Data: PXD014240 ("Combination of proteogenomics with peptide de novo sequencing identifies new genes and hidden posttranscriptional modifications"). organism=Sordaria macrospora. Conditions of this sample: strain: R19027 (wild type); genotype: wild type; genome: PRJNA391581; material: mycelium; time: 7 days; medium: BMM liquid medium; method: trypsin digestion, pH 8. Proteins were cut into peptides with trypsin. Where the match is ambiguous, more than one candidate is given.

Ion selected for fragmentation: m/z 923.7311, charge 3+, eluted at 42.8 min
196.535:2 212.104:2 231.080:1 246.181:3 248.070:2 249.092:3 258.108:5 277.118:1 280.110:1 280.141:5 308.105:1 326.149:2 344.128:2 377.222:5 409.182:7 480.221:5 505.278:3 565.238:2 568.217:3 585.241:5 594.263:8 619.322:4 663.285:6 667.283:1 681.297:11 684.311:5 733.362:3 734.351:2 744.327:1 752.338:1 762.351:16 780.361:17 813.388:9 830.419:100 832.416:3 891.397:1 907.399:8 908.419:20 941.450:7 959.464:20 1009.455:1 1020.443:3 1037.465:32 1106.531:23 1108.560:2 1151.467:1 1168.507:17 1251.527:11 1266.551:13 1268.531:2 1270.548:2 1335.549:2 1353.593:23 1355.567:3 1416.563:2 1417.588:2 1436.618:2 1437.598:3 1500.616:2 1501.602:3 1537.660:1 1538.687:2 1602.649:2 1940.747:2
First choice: AAHEANSVQEMTM(+15.99)SC(+57.02)FEPNNQMVK
Conf.: almost certain
Lower-ranked matches: none
Calculated monoisotopic mass: 2768.1663 Da | Precursor mass error: +1.9 ppm | Intensity explained: 87% | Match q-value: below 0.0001 | Protein match: Tubulin alpha chain (SMACR_08161, A0A8S8ZBB6) | Protein positions: 190-213 | Organism: Sordaria macrospora | Stretches of unproven order: A1-H3, V23-K24
Peak annotations: 212.104 internal PN, 231.080 internal TM(+15.99)-H2O, 246.181 y2+, 248.070 internal SC(+57.02), 249.092 internal TM(+15.99), 258.108 internal QE, 277.118 internal FE, 280.110 internal C(+57.02)F-CO, 280.141 b3+, 308.105 internal C(+57.02)F, 377.222 y3+, 409.182 b4+, 480.221 b5+, 505.278 y4+, 585.241 internal PNNQM, 594.263 b6+, 619.322 y5+, 663.285 b7-H2O+, 681.297 b7+, 684.311 internal PNNQMV, 733.362 y6+, 762.351 b8-H2O+, 780.361 b8+, 813.388 y7-NH3+, 830.419 y7+, 891.397 b9-NH3+, 908.419 b9+, 941.450 y8-H2O+, 959.464 y8+, 1020.443 b10-NH3+, 1037.465 b10+, 1106.531 y9+, 1151.467 b11-NH3+, 1168.507 b11+, 1251.527 b12-H2O+, 1266.551 y10+, 1353.593 y11+, 1500.616 y12+